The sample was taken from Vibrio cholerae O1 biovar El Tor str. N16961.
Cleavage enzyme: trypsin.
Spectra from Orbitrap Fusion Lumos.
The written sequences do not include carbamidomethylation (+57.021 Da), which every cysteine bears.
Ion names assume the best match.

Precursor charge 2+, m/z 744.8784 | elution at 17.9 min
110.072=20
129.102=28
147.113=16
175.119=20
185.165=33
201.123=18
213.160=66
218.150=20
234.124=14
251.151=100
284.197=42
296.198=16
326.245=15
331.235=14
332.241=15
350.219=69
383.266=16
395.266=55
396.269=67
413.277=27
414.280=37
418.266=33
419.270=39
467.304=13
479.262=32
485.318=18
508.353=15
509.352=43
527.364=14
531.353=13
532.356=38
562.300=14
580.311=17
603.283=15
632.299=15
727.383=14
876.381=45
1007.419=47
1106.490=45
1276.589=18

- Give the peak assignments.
  175.119: y_1, 185.165: a_2, 213.160: b_2, 284.197: b_3, 383.266: b_4, 603.283: y_5, 876.381: y_8, 1007.419: y_9, 1106.490: y_10, 1276.589: y_12

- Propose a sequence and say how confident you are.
  LVAVVMGTDNENAR
Reliability: 0.99

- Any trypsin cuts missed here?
  Count: 0.

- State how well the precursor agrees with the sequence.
  The m/z should be 744.8774 in theory, so the error is +1.4 ppm.